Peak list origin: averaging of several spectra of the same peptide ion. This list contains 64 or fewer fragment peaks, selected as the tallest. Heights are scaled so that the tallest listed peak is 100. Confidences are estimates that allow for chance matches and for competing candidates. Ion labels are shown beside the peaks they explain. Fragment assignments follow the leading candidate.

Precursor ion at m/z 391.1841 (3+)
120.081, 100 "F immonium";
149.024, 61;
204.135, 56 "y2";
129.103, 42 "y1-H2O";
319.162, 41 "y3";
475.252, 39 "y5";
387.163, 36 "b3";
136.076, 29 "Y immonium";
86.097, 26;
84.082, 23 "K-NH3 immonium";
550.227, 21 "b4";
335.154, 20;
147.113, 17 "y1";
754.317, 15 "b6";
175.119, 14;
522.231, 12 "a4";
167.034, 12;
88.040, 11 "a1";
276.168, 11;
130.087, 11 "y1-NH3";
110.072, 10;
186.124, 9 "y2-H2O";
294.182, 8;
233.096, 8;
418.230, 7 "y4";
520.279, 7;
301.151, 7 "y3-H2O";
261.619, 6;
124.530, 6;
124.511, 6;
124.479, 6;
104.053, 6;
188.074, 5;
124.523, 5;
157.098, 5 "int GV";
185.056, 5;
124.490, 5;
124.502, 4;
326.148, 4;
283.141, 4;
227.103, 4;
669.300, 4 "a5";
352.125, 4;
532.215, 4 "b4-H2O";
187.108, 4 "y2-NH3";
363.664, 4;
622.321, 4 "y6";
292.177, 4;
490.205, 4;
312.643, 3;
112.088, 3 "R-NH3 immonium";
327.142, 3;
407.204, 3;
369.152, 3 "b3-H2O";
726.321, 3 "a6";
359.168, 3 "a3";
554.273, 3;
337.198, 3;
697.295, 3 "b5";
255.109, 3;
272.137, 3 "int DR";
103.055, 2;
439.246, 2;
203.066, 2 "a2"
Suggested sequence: DDRYFGVDGK (confident)
Chemical formula: C51H74N14O18; Explained intensity: 65%; Bonds covered: 7 of 9; Species: Escherichia coli; Order taken from the database: D1-R3

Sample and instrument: Source organism: Escherichia coli. Fragmentation was carried out by HCD.